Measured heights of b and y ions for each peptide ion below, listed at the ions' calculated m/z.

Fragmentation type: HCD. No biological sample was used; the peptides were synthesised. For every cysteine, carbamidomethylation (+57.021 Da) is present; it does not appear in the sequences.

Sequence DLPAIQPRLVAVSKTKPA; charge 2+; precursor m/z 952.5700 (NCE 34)
187.108 999 y(2)
229.118 121 b(2)
315.203 329 y(3)
326.171 183 b(3)
397.208 310 b(4)
416.250 88 y(4)
510.292 104 b(5)
631.377 70 y(6)
795.472 461 b(15)²⁺
838.515 112 y(16)²⁺
859.520 420 b(16)²⁺
908.046 123 b(17)²⁺
1273.763 216 b(12)
1360.795 155 b(13)
1488.890 192 b(14)

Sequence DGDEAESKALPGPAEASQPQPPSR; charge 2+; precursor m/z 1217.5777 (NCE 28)
175.119 11 y(1)
288.083 8 b(3)
359.204 9 y(3)
417.125 16 b(4)
456.257 179 y(4)
488.162 42 b(5)
584.315 12 y(5)
617.205 90 b(6)
681.368 142 y(6)
704.237 59 b(7)
709.855 13 y(14)²⁺
766.397 9 y(15)²⁺
809.426 17 y(7)
832.332 72 b(8)
865.963 43 y(17)²⁺
896.458 19 y(8)
903.369 314 b(9)
909.479 84 y(18)²⁺
967.496 55 y(9)
974.000 34 y(19)²⁺
1009.519 31 y(20)²⁺
1016.453 731 b(10)
1074.040 72 y(21)²⁺
1096.538 28 y(10)
1113.506 25 b(11)
1131.553 10 y(22)²⁺
1160.064 125 y(23)²⁺
1170.527 23 b(12)
1264.628 58 y(12)
1321.650 74 y(13)
1338.617 10 b(14)
1418.702 999 y(14)
1467.660 14 b(15)
1531.786 126 y(15)
1602.823 125 y(16)
1753.787 28 b(18)
1817.950 11 y(18)
1978.899 16 b(20)

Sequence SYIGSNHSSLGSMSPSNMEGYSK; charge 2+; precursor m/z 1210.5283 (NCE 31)
147.113 185 y(1)
234.145 674 y(2)
251.103 430 b(2)
364.187 93 b(3)
397.208 295 y(3)
421.208 66 b(4)
454.230 999 y(4)
508.240 36 b(5)
583.272 515 y(5)
622.283 35 b(6)
714.313 414 y(6)
759.342 357 b(7)
828.356 306 y(7)
846.374 382 b(8)
899.890 81 y(17)²⁺
915.388 274 y(8)
933.406 201 b(9)
1012.428 966 b(20)²⁺
1012.440 966 y(9)
1028.939 48 y(20)²⁺
1046.490 341 b(10)
1085.481 99 y(21)²⁺
1099.472 367 y(10)
1103.512 174 b(11)
1190.544 123 b(12)
1230.513 79 y(11)
1317.545 84 y(12)
1321.584 147 b(13)
1374.566 400 y(13)
1408.616 251 b(14)
1487.651 93 y(14)
1574.682 151 y(15)
1661.715 153 y(16)
1798.773 39 y(17)

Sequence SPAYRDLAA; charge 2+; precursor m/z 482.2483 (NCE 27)
161.092 212 y(2)
185.092 311 b(2)
256.129 141 b(3)
274.176 8 y(3)
345.664 125 b(6)²⁺
390.206 13 y(7)²⁺
402.206 300 b(7)²⁺
419.193 21 b(4)
437.725 375 b(8)²⁺
438.732 937 y(8)²⁺
545.304 118 y(5)
575.294 31 b(5)
708.367 460 y(6)
779.405 999 y(7)
803.405 381 b(7)
874.442 192 b(8)
876.457 100 y(8)